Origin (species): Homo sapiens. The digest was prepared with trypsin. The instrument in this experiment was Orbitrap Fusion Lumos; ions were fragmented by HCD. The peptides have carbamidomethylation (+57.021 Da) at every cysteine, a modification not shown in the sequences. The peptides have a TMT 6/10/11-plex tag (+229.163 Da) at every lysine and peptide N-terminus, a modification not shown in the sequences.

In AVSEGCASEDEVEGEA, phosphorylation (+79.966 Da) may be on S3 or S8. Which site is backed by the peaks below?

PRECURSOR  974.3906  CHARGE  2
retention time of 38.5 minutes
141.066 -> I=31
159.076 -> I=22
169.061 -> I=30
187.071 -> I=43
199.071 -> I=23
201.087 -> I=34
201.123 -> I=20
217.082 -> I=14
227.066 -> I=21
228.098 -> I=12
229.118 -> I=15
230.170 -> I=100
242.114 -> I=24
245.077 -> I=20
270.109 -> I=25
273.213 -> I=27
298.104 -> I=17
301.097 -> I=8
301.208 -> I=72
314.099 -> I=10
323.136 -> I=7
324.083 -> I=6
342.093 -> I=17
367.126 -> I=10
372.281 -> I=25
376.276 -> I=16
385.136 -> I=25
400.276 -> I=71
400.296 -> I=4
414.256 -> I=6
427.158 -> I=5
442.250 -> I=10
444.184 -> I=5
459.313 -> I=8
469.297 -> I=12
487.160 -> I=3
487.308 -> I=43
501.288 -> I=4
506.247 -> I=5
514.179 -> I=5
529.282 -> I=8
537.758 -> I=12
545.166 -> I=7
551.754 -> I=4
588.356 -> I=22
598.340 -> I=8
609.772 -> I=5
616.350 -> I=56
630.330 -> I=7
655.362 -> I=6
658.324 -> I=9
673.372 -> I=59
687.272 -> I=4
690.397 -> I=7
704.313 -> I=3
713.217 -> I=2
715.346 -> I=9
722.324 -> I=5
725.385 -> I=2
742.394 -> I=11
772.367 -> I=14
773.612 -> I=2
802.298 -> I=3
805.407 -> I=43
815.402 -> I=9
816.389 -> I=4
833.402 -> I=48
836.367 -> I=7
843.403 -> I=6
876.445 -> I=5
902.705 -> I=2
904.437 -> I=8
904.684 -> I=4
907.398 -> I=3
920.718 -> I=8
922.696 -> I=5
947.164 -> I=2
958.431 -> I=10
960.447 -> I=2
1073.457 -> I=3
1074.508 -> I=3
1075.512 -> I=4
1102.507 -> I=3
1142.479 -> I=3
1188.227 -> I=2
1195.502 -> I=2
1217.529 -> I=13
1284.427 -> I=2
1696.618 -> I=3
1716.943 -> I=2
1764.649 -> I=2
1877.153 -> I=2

There is a fit between b4 at 616.350, b5 at 673.372 and b6 at 833.402 and S8, and none between b4 at 616.350, b5 at 673.372 and b6 at 833.402 and S3. The residue carrying it is S8: AVSEGCAS[+79.9663]EDEVEGEA.

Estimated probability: 0.99
Annotation:
301.208	b1
400.276	b2
487.308	b3
616.350	b4
673.372	b5
833.402	b6
904.437	b7
201.087	y2-H2O
469.297	b3-H2O
598.340	b4-H2O
655.362	b5-H2O
1102.507	b9-H3PO4
1217.529	b10-H3PO4
273.213	a1
372.281	a2
459.313	a3
588.356	a4
805.407	a6
876.445	a7
230.170	intact tag